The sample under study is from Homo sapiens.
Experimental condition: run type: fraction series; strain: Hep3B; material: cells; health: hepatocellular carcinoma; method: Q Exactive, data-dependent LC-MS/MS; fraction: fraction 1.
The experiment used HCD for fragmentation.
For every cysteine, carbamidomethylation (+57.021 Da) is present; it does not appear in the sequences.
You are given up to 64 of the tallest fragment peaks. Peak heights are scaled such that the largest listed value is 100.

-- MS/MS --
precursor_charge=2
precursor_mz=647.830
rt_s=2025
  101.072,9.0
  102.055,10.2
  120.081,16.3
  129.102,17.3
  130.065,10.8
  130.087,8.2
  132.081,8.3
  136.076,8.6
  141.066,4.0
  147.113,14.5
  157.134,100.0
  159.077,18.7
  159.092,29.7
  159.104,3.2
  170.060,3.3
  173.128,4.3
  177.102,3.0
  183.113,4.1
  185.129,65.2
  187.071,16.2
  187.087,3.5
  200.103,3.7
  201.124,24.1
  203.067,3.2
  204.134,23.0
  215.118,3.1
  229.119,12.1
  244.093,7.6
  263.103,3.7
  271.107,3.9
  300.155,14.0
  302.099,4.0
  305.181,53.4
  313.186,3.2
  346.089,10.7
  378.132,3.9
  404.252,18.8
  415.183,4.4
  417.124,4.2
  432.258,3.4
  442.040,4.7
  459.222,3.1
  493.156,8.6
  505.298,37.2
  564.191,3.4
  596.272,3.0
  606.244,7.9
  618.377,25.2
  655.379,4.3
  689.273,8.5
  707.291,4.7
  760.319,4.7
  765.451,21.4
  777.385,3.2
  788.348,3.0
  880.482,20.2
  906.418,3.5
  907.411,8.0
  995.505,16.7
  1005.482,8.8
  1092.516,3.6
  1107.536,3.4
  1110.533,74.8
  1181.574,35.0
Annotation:
ion	m/z
y1	147.11
y2	204.13
y3	305.18
y4	404.25
y5	505.30
y6	618.38
y7	765.45
y8	880.48
y9	995.51
y10	1110.53
y11	1181.57
b2	185.13
b3	300.16
b4	415.18
y1-H2O	129.10
y1-NH3	130.09
y10-H2O	1092.52
a2	157.13
internal TG-H2O	141.07
internal TG	159.08
internal TV-CO	173.13
internal TV-H2O	183.11
internal AD	187.07
internal TV	201.12
internal DF	263.10
internal ADD	302.10
internal DDD	346.09
internal DDF	378.13
internal ADDD	417.12
internal DDDF	493.16
F immonium	120.08
Top hit: LADDDFLTVTGK
Est. probability: 0.99
Molecular formula: C57H91N13O21 | Monoisotopic mass: 1293.6452 Da | Cleavages seen: 11 of 11 | Protein: DNA replication licensing factor MCM4 (MCM4, P33991) | Location: 847-858 | Measured neutral mass: 1293.645 Da